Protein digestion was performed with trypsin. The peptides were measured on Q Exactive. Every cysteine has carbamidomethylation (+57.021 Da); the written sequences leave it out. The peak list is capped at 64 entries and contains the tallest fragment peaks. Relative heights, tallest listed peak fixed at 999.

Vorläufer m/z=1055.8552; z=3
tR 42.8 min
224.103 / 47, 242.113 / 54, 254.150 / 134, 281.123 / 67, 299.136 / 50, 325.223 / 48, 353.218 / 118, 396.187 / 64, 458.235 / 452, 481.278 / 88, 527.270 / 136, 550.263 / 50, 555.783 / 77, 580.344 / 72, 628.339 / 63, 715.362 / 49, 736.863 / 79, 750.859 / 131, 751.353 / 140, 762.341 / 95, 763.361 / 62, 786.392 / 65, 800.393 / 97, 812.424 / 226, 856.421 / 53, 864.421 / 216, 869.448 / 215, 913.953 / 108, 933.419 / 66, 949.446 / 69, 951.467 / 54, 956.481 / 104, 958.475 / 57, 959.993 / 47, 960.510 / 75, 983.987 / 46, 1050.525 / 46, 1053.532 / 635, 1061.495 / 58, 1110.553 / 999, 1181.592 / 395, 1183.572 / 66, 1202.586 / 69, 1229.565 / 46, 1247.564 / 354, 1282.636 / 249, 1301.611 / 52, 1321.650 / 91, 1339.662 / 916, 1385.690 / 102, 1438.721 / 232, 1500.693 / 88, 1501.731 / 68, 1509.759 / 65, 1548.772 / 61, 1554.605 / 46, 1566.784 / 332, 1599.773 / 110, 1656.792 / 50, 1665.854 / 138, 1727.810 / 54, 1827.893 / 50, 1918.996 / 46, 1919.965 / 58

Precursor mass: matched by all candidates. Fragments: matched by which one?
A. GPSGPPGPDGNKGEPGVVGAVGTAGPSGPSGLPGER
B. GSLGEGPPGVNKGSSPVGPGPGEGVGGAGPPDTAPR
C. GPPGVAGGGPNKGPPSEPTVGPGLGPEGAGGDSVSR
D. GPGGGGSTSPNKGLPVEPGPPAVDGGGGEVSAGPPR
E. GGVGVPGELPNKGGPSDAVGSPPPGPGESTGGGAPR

GPSGPPGPDGNKGEPGVVGAVGTAGPSGPSGLPGER, option A.

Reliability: very high
Peaks accounted for: b3-H2O (224.103), b3 (242.113), int. PGV (254.150), b4-H2O (281.123), b4 (299.136), int. PGVV (353.218), b5 (396.187), y4 (458.235), int. PGVVGA (481.278), y11^2 (527.270), b7 (550.263), y12^2 (555.783), y6 (628.339), b17^2 (750.859), b9 (762.341), b18^2 (800.393), y8 (812.424), b20^2 (864.421), y9 (869.448), b21^2 (913.953), y10 (956.481), y22^2 (959.993), b23-H2O^2 (983.987), y11 (1053.532), b12 (1061.495), y12 (1110.553), y13 (1181.592), b14-H2O (1229.565), b14 (1247.564), y14 (1282.636), y15-H2O (1321.650), y15 (1339.662), y31^2 (1385.690), y16 (1438.721), b17 (1500.693), y17 (1509.759), y18-H2O (1548.772), y18 (1566.784), b18 (1599.773), b19 (1656.792), y19 (1665.854), y22 (1918.996)